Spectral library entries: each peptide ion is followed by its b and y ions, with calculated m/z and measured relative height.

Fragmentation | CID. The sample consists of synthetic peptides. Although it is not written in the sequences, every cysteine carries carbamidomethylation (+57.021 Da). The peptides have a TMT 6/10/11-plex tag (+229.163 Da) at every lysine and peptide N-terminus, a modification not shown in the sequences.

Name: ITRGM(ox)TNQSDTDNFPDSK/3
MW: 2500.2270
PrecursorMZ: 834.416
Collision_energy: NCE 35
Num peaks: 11
463.308 38 y2
675.387 100 y4
783.375 46 b12++
798.871 8 y12++
804.460 4 b5
822.456 8 y5
840.396 12 b13++
913.931 38 b14++
936.499 25 y6
1019.971 33 b16++
1152.573 17 y8

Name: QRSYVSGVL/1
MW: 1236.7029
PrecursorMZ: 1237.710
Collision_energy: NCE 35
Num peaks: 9
358.229 3 b1
514.330 18 b2
601.362 5 b3
764.425 8 b4
863.494 21 b5
880.489 14 y8
950.526 10 b6
1007.547 23 b7
1106.616 100 b8

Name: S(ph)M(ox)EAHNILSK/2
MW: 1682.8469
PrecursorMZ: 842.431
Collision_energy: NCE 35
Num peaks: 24
376.276 14 y1
397.169 6 b1
463.308 19 y2
470.793 2 y6++
498.196 2 b6++
544.204 4 b2
554.738 1 b7++
570.832 2 y8++
576.392 26 y3
644.350 3 y9++
654.796 68 b9++
673.247 11 b3
689.476 10 y4
744.284 100 b4
803.519 26 y5
881.343 9 b5
940.578 23 y6
995.385 4 b6
1011.615 21 y7
1108.470 11 b7
1140.657 6 y8
1221.554 10 b8
1287.693 10 y9
1308.586 1 b9

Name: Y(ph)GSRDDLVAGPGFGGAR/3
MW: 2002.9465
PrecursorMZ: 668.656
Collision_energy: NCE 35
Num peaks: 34
331.174 3 y7++
360.199 4 y4
387.181 5 b4++
444.738 23 y10++
473.200 2 b1
501.280 2 y11++
502.208 100 b6++
507.267 2 y5
530.221 2 b2
558.793 15 y12++
564.289 4 y6
608.284 22 b8++
616.307 2 y13++
617.253 2 b3
643.803 19 b9++
661.342 8 y7
672.313 3 b10++
694.357 3 y14++
718.363 23 y8
720.840 3 b11++
737.873 3 y15++
749.350 6 b12++
766.384 2 y16++
789.400 33 y9
822.885 4 b13++
851.395 2 b14++
879.906 3 b15++
888.469 17 y10
915.425 9 b16++
1001.553 40 y11
1003.408 7 b6
1116.492 8 b7
1215.561 1 b8
1231.607 2 y13

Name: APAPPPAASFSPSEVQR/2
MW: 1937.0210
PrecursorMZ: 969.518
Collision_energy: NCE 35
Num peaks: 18
303.178 1 y2
469.297 2 b3
770.891 1 y15++
949.474 6 y8
989.562 3 b9
1036.506 15 y9
1107.543 10 y10
1136.630 6 b10
1178.580 4 y11
1223.662 10 b11
1275.633 23 y12
1372.686 26 y13
1469.738 88 y14
1536.790 5 b14
1540.775 6 y15
1635.858 2 b15
1637.828 100 y16
1763.917 5 b16